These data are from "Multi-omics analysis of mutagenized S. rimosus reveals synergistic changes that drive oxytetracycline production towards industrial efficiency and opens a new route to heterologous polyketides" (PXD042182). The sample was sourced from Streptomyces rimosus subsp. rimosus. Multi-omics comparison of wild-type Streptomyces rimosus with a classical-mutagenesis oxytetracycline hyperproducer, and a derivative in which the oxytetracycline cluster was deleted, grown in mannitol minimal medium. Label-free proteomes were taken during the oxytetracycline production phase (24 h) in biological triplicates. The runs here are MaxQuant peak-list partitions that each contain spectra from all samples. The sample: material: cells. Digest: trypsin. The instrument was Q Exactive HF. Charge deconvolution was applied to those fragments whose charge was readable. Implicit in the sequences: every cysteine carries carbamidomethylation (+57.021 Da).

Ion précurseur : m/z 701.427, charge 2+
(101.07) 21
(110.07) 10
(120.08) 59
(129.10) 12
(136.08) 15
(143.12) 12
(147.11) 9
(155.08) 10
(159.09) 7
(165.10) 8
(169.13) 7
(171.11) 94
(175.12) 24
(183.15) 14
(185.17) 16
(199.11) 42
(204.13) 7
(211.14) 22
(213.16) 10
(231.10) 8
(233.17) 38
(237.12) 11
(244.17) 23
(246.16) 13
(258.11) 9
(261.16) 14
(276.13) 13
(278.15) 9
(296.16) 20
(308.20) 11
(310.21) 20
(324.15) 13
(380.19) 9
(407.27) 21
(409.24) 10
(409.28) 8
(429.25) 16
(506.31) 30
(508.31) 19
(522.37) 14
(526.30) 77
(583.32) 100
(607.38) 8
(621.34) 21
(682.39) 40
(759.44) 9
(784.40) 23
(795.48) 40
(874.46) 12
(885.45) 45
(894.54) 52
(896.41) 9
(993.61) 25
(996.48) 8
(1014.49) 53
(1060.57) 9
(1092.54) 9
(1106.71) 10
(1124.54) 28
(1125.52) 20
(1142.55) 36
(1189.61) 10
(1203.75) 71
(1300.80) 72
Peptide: TPPLVVLVGPPGAGK
Conf.: confident
Other candidates: none found
Mods: none
Calculated mass: 1400.8391 Da
Matched intensity: 58%
Bonds covered: 12 of 14
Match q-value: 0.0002
Protein: Shikimate kinase (aroK, A0ABY3ZAC2)
Position in protein: 2-16
Measured neutral mass: 1400.839 Da
Fragment annotation:
* 129.10 = y1-H2O
* 147.11 = y1
* 155.08 = int. GP
* 171.11 = a2
* 183.15 = int. PL-CO
* 185.17 = int. LV-CO
* 199.11 = b2
* 204.13 = y2
* 211.14 = int. PL
* 213.16 = int. LV
* 278.15 = b3-H2O
* 296.16 = b3
* 308.20 = int. PPL
* 310.21 = int. PLV
* 380.19 = int. PPGAG
* 407.27 = int. PPLV
* 409.24 = b4
* 409.28 = int. PLVV
* 429.25 = y5
* 508.31 = b5
* 522.37 = int. PLVVL
* 526.30 = y6
* 583.32 = y7
* 607.38 = b6
* 682.39 = y8
* 795.48 = y9
* 894.54 = y10
* 993.61 = y11
* 1203.75 = y13
* 1300.80 = y14